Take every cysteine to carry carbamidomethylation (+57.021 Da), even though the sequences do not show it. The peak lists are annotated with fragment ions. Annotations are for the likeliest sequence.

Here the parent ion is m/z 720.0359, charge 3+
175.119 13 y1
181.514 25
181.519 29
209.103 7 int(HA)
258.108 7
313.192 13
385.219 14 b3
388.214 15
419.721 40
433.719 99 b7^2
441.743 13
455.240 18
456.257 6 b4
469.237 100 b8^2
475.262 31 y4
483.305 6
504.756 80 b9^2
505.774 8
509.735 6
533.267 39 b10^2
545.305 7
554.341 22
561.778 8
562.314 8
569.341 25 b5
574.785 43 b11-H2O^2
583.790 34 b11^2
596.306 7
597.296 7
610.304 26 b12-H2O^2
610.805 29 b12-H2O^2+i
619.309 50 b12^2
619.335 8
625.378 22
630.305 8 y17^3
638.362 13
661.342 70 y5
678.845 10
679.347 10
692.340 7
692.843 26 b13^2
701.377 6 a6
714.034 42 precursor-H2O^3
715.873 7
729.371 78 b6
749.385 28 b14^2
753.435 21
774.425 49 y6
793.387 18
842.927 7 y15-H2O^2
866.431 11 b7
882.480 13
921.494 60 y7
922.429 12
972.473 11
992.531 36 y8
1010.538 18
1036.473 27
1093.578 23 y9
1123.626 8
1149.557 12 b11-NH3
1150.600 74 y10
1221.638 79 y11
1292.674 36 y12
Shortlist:
1. RLDALCHAAGTAFIWAQTR - 99%
Mods: only the fixed ones
Elemental formula: C95H148N30O26S
Calculated mass: 2157.0902 Da
Share of listed intensity explained: 74%
Bonds covered: 15 of 18
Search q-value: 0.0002
Protein match: E1 ubiquitin-activating enzyme (CHLRE_09g386400v5, A8J1C1)
Location: 160-178
Neutral mass: 2157.086 Da

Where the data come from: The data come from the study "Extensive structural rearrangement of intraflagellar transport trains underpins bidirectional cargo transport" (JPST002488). Species of origin: Chlamydomonas reinhardtii. The protease used was trypsin. Mass spectrometer used: Orbitrap Eclipse.